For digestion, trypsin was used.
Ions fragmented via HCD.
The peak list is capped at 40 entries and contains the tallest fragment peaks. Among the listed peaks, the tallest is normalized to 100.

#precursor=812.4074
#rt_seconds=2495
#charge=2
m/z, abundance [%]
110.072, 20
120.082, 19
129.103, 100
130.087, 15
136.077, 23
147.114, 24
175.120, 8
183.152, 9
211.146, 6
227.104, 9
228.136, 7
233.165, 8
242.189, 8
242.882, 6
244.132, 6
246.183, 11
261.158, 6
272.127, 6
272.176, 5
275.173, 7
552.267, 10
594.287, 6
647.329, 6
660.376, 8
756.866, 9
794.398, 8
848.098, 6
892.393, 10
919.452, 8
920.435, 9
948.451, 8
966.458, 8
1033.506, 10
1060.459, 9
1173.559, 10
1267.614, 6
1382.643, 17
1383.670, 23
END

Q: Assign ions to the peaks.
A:
y(1) +K	147.114
y(2) +V	246.183
y(5) +WEV	660.376
y(8) +GSD	919.452
y(9) +N	1033.506
y(11) +SF	1267.614
y(12) +D	1382.643
b(2) +IK	242.189
y(1)-H2O	129.103
y(1)-NH3	130.087
imm. F	120.082

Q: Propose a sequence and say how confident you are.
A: IKDSFNGSDWEVVK
Conf.: firm
Also possible: n/a